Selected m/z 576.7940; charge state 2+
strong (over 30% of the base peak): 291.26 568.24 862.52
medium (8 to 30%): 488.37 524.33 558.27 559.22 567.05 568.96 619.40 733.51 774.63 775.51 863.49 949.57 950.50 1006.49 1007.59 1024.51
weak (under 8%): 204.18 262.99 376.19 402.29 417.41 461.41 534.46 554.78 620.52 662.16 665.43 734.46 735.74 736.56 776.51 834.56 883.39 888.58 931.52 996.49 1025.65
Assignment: RIFAMNESGK
Confidence in the match: very strong, 99%
Could also be: none found
Mods: none
Molecular formula: C49H81N15O15S
Monoisotopic mass: 1151.5757 Da
Matched intensity: 70%
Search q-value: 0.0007
Source protein: Small ribosomal subunit protein uS19 (rpsS, Q8A480)
Position in protein: 18-27
Observed mass: 1151.573 Da
Stretches of unproven order: none
Ions assigned:
568.24 p-H2O(2+)
862.52 b7
291.26 y3
949.57 b8
1006.49 b9
863.49 b7+i
619.40 b5
733.51 b6
1007.59 b9+i
950.50 b8+i
488.37 b4
834.56 a7
534.46 y5
665.43 y6
204.18 y2
996.49 y9
402.29 y4-H2O
734.46 b6+i
883.39 y8
736.56 y7
620.52 b5+i
417.41 b3
931.52 b8-H2O

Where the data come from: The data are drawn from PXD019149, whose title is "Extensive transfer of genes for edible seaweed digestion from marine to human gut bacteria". Source organism: Bacteroides thetaiotaomicron. The proteins underwent trypsin digestion. Fragmentation by CID; spectra measured on LTQ Orbitrap Classic. Fragment tolerance: 0.5 m/z.